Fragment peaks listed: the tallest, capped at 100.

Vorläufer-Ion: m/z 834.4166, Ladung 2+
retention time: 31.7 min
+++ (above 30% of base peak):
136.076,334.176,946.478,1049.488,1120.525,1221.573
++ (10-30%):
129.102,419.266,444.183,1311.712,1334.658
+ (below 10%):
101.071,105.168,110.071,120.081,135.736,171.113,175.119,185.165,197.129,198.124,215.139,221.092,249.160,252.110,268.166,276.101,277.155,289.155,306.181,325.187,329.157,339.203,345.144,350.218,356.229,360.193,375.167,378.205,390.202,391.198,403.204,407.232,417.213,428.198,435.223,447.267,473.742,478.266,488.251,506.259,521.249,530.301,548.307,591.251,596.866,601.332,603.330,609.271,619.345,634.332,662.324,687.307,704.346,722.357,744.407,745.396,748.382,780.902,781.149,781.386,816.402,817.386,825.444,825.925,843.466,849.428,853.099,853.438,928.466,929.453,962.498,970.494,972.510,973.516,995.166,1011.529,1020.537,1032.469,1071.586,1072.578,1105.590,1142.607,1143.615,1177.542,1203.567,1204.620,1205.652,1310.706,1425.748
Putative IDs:
1. LGYITACPTNLGTGMR 75%
2. LGYLTACPTNLGTGMR 20%
Mass alone cannot separate the I and L versions.
Observed mass: 1666.819 Da
Peak annotations, taking the likeliest candidate: 136.076 is immonium Y, 171.113 is b2+, 175.119 is y1+, 197.129 is int IT-H2O, 215.139 is int IT, 221.092 is int GY, 249.160 is int YI-CO, 276.101 is int TAC, 277.155 is int YI, 306.181 is a3+, 334.176 is b3+, 360.193 is int YIT-H2O, 378.205 is int YIT, 419.266 is a4+, 435.223 is int GYIT, 447.267 is b4+, 473.742 is y9++, 521.249 is y5+, 530.301 is b5-H2O+, 548.307 is b5+, 601.332 is b6-H2O+, 619.345 is b6+, 634.332 is y6+, 704.346 is b7-H2O+, 722.357 is b7+, 748.382 is y7+, 849.428 is y8+, 928.466 is y9-H2O+, 929.453 is y9-NH3+, 946.478 is y9+, 1032.469 is y10-NH3+, 1049.488 is y10+, 1120.525 is y11+, 1203.567 is y12-H2O+, 1221.573 is y12+, 1334.658 is y13+
Probable second peptide in the scan: KINPAAVEVLLDNNR, charge 2, m/z 833.47; its peaks: 356.229 is b3+, 403.204 is y3+, 843.466 is y7+, 972.510 is y8+, 1071.586 is y9+, 1310.706 is y12+

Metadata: organism=Akkermansia muciniphila ATCC BAA-835. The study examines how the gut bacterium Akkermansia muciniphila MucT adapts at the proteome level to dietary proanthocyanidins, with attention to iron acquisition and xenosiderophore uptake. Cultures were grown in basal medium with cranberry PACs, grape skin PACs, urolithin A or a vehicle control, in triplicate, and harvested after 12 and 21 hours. The peptides result from digestion with trypsin. The instrument in this experiment was Orbitrap Exploris 480; ions were fragmented by HCD.